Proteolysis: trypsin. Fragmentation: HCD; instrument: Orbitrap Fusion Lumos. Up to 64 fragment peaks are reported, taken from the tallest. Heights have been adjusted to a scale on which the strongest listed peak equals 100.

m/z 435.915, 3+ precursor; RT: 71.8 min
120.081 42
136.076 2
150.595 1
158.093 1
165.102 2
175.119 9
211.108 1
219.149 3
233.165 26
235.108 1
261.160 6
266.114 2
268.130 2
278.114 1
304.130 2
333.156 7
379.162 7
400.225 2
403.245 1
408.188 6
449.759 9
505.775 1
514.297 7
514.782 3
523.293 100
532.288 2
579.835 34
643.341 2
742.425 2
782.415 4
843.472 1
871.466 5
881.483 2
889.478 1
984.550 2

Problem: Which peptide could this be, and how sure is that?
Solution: FLFVREPLER
Chance of being right: 99%

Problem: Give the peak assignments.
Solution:
523.293	y8²⁺
120.081	Imm-F
579.835	y9²⁺
233.165	a2
175.119	y1
449.759	y7²⁺
514.297	y4
261.160	b2
782.415	y6-NH3
514.782	y8-NH3²⁺
532.288	int FVRE
400.225	y6²⁺
643.341	y5
881.483	y7-NH3
403.245	int FVR
158.093	y1-NH3

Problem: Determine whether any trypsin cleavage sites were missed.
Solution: Missed cleavages: 1; C-terminal to R5.

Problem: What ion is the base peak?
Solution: m/z 523.293 is due to y8²⁺, that is, the last 8 residues (FVREPLER), charge 2+.

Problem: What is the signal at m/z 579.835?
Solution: The peak at m/z 579.835 is the ion y9²⁺, which here means the last 9 residues (LFVREPLER), charge 2+.

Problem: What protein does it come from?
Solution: Carbohydrate sulfotransferase 14 (CHST14, Q8NCH0), residues 209 to 218.